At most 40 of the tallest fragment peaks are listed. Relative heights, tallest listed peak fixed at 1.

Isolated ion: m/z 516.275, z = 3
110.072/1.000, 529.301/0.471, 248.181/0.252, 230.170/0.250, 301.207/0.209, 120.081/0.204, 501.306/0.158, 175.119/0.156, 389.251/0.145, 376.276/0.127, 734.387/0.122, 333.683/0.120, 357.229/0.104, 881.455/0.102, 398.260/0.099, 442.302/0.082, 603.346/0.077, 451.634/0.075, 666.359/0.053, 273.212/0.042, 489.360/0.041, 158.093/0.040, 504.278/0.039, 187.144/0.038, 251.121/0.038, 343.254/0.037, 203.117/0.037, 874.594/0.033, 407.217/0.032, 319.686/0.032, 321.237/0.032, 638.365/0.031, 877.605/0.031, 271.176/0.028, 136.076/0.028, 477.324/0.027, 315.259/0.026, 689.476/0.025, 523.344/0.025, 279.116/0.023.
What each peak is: 110.072 = immonium H; 120.081 = immonium F; 158.093 = y1-NH3; 175.119 = y1; 230.170 = cleaved tag; 251.121 = int. FM-CO; 271.176 = y2-NH3; 273.212 = a1; 279.116 = int. FM; 301.207 = b1; 333.683 = b4++; 389.251 = y3; 398.260 = b2; 407.217 = b5++; 501.306 = a3; 504.278 = y4; 529.301 = b3; 603.346 = y5; 638.365 = a4; 666.359 = b4; 734.387 = y6; 881.455 = y7
Plausible peptides:
  [TMT6plex]-APMHFMVDTLR, 99%
Mods: a TMT 6/10/11-plex tag on the N-terminus; Matched intensity: 77%; Bond coverage: 9 of 10; From protein: Serine hydrolase-like protein (Serhl, Q9EPB5); Location: 256-266

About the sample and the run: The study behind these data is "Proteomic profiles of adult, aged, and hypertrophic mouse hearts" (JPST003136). The sample comes from Mus musculus. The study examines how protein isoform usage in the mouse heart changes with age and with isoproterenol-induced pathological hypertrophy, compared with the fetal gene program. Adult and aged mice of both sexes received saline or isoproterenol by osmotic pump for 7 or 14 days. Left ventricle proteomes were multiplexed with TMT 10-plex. Experimental condition: strain: C57BL/6J; material: heart left ventricle. The peptides come from proteins digested with trypsin. Acquired on Q Exactive with HCD.